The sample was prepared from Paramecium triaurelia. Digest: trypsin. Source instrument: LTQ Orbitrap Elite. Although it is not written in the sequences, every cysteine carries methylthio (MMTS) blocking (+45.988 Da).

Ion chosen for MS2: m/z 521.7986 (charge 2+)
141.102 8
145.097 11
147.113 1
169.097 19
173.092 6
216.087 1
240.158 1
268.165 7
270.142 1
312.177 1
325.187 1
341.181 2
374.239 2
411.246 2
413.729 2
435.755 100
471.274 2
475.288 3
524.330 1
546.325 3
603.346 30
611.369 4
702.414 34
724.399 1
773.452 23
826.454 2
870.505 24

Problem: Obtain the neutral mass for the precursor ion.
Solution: 1041.583 Da, the result of (m/z minus 1.00728) times 2.

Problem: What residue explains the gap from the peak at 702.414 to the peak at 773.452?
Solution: The observed gap, 71.038, agrees with the residue mass of alanine (A), 71.037.

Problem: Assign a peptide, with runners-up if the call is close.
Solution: TAPAVGATGGLK (very strong)

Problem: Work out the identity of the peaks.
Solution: 435.755 -> y10^2; 702.414 -> y8; 603.346 -> y7; 870.505 -> y10; 773.452 -> y9; 169.097 -> AP internal; 145.097 -> a2; 141.102 -> AP-CO internal; 268.165 -> PAV internal; 173.092 -> b2; 546.325 -> y6; 475.288 -> y5; 471.274 -> y11^2; 341.181 -> b4; 374.239 -> y4; 147.113 -> y1; 270.142 -> b3; 325.187 -> PAVG internal

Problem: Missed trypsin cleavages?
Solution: Missed sites: 0.

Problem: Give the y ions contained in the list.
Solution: y1, y4, y5, y6, y7, y8, y9, y10 and y11.